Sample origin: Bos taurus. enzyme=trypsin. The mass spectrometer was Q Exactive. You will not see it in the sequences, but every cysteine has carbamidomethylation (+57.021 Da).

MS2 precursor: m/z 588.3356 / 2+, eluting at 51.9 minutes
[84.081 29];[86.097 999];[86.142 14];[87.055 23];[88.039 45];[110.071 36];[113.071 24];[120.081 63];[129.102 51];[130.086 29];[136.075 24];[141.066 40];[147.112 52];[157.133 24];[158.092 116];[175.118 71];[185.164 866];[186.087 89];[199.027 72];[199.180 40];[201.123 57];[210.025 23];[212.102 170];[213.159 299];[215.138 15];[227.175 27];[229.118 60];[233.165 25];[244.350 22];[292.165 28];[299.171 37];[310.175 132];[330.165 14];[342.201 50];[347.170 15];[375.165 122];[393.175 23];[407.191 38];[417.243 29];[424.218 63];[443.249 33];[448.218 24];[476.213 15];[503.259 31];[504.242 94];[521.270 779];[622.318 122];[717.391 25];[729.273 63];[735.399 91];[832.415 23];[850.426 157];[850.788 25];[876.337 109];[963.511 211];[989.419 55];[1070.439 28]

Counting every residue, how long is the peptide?
10 amino acid residues.

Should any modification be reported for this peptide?
No modifications to list.

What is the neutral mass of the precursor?
Take the m/z, subtract 1.00728, multiply what remains by 2, and you get 1174.657 Da.

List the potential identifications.
* VILDLTPNYK [99%]

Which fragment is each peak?
Imm-L/I = 86.097; a2 = 185.164; y4 = 521.270; b2 = 213.159; y8 = 963.511; int(PN) = 212.102; y7 = 850.426; y2 = 310.175; y5 = 622.318; int(PNY) = 375.165; y4-NH3 = 504.242; y6 = 735.399; y3 = 424.218; int(LD) = 229.118; int(LD-CO) = 201.123; y1 = 147.112; y1-H2O = 129.102; int(ILD) = 342.201; Imm-D = 88.039; int(IL-CO) = 199.180; y3-NH3 = 407.191; int(LDLT) = 443.249; y4-H2O = 503.259; y1-NH3 = 130.086; Imm-K-NH3 = 84.081; y2-H2O = 292.165; int(IL) = 227.175; y6-H2O = 717.391; Imm-Y = 136.075; y7-H2O = 832.415; Imm-N = 87.055; int(TPNY) = 476.213; int(LT) = 215.138; int(DLT) = 330.165

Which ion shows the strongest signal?
The m/z 86.097 peak is Imm-L/I, meaning the immonium ion of leucine or isoleucine.

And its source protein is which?
SLC3A2 protein (SLC3A2, Q08DL0), residues 245 to 254.